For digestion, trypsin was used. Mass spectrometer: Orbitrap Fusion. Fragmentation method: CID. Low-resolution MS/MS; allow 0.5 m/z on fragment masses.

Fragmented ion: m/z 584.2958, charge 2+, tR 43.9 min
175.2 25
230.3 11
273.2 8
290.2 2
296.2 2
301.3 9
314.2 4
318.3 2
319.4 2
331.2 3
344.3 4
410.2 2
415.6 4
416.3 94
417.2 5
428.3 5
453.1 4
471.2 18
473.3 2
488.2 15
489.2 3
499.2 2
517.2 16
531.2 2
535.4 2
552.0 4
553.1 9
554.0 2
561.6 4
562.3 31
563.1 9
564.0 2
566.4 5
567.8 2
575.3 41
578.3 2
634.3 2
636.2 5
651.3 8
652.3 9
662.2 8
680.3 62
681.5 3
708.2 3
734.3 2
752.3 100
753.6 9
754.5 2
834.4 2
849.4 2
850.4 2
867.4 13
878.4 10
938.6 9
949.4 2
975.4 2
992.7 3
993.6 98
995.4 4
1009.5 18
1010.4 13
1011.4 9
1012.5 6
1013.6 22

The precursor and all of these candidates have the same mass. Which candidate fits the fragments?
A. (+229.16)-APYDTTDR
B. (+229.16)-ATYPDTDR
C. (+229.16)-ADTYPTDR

Which one? C, (+229.16)-ADTYPTDR. In terms of matched b and y ions, the counts are 7 for A, 7 for B and 12 for C.

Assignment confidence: 99%
Ions assigned:
752.3  y(6)
993.6  b(7)
416.3  b(2)
680.3  b(4)
575.3  parent-H2O++
175.2  y(1)
471.2  y(4)-NH3
517.2  b(3)
488.2  y(4)
867.4  y(7)
878.4  b(6)
301.3  b(1)
651.3  y(5)
417.2  b(2) isotope
681.5  b(4) isotope
975.4  b(7)-H2O
734.3  y(6)-H2O
290.2  y(2)
849.4  y(7)-H2O